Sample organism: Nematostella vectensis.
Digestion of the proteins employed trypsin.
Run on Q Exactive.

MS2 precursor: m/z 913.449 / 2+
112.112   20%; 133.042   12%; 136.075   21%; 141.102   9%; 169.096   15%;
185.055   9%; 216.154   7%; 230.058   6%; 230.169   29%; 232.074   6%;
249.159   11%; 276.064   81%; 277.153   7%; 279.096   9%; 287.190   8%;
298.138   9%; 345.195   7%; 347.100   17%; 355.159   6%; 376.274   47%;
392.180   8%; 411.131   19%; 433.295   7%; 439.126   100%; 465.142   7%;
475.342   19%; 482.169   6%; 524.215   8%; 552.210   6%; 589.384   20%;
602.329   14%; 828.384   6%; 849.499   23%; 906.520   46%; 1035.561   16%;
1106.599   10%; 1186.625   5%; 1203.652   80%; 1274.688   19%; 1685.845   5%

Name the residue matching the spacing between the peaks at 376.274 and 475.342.
The observed gap, 99.068, agrees with the residue mass of valine (V), 99.068.

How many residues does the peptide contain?
Length: 14 residues.

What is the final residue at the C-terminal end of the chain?
Lysine, i.e. K.

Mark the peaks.
376.274 [y1+], 475.342 [y2+], 589.384 [y3+], 849.499 [y5+], 906.520 [y6+], 1035.561 [y7+], 1106.599 [y8+], 1203.652 [y9+], 602.329 [y9++], 1274.688 [y10+], 276.064 [b2+], 439.126 [b3+], 552.210 [b4+], 1186.625 [y9-NH3+], 133.042 [a1+], 411.131 [a3+], 524.215 [a4+], 141.102 [int. AP-CO], 169.096 [int. AP], 249.159 [int. YI-CO], 277.153 [int. YI], 279.096 [int. DY], 298.138 [int. PAE], 355.159 [int. PAEG], 392.180 [int. DYI], 136.075 [Y immonium], 230.169 [intact tag]

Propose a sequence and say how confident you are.
1) C[Carbamidomethyl]DYIAPAEGPYNVK[TMT6plex] (very high, 99%)